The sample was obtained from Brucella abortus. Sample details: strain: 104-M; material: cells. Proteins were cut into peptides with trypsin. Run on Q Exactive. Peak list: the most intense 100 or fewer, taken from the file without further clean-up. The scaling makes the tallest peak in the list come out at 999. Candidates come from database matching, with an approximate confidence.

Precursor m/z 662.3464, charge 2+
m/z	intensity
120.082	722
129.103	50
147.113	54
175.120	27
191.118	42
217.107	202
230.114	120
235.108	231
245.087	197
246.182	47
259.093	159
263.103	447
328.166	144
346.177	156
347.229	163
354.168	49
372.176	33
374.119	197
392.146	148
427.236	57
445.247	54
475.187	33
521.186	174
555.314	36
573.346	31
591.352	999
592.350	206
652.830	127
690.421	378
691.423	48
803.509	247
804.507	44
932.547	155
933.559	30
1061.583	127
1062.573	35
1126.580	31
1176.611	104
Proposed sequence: FDEEIVPFTVK
ID confidence: 0.99
Elemental formula: C63H94N12O19 | Share of listed intensity explained: 85% | Backbone bonds with an ion: 9 of 10 | Source protein: Beta-ketothiolase (phbA-1, Q57BB0) | Protein positions: 197-207 | Taxon: Brucella abortus | Measured neutral mass: 1322.678 Da | Order not shown by the fragments: P7-F8
Fragment assignments: 120.082 -> F immonium, 129.103 -> y1-H2O+, 147.113 -> y1+, 235.108 -> a2+, 246.182 -> y2+, 259.093 -> EE internal, 263.103 -> b2+, 328.166 -> PFT-H2O internal, 346.177 -> PFT internal, 347.229 -> y3+, 354.168 -> EEI-H2O internal, 372.176 -> EEI internal, 374.119 -> DEE internal, 392.146 -> b3+, 445.247 -> VPFT internal, 521.186 -> b4+, 573.346 -> y5-H2O+, 591.352 -> y5+, 592.350 -> y5+ isotope, 690.421 -> y6+, 691.423 -> y6+ isotope, 803.509 -> y7+, 804.507 -> y7+ isotope, 932.547 -> y8+, 1061.583 -> y9+, 1176.611 -> y10+